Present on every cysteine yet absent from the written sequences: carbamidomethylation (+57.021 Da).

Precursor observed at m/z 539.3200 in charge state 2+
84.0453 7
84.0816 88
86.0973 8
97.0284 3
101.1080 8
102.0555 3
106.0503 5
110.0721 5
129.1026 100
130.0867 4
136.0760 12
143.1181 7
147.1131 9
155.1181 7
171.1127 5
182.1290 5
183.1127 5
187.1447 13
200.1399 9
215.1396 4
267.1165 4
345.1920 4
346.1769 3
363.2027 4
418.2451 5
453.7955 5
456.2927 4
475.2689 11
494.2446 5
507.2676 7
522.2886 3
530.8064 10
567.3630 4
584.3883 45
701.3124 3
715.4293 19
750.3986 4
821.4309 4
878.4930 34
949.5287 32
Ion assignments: 147.1131 y(1)+; 584.3883 y(5)+; 715.4293 y(6)+; 878.4930 y(7)+; 949.5287 y(8)+; 475.2689 y(8)++; 200.1399 b(2)+; 363.2027 b(3)+; 494.2446 b(4)+; 129.1026 y(1)-H2O+; 130.0867 y(1)-NH3+; 567.3630 y(5)-NH3+; 182.1290 b(2)-H2O+; 183.1127 b(2)-NH3+; 345.1920 b(3)-H2O+; 346.1769 b(3)-NH3+; 101.1080 a(1)+; 530.8064 precursor-NH3++; 84.0816 imm(K-NH3); 86.0973 imm(L/I); 136.0760 imm(Y)
Likeliest peptide: KAYMPLRAK (0.99)
Modified residues: none; Elemental formula: C49H84N14O11S; Calculated mass: 1076.6165 Da; Error: +8.3 ppm; Matched intensity: 81%; Bond coverage: 5 of 8; Protein: PHD finger protein 19 (PHF19, Q5T6S3); Observed mass: 1076.625 Da; Residues the ladder does not order: P5-A8

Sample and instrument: The sample analysed here came from Homo sapiens. Experimental condition: material: glioblastoma cell line cells. Precursors were fragmented using HCD.